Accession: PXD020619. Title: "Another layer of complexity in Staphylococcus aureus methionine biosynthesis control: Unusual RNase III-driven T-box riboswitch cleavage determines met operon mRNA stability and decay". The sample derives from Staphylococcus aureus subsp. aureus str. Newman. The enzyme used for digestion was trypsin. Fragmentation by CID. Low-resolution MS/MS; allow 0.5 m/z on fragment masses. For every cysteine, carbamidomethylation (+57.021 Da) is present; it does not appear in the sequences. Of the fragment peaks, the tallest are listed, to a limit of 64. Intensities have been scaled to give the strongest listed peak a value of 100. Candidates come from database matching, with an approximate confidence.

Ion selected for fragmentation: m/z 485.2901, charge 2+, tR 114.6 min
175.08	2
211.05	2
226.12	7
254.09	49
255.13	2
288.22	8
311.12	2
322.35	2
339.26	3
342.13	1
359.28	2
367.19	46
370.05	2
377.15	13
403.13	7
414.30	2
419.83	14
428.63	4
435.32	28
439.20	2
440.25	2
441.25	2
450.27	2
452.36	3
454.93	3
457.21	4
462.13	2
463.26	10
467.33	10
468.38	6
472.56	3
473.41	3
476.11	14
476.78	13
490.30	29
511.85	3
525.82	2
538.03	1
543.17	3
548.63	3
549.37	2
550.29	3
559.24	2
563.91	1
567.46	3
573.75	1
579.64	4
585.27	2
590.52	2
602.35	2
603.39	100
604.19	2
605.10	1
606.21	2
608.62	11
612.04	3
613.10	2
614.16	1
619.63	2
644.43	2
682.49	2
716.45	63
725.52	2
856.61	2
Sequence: unidentified
Precursor neutral mass: 968.566 Da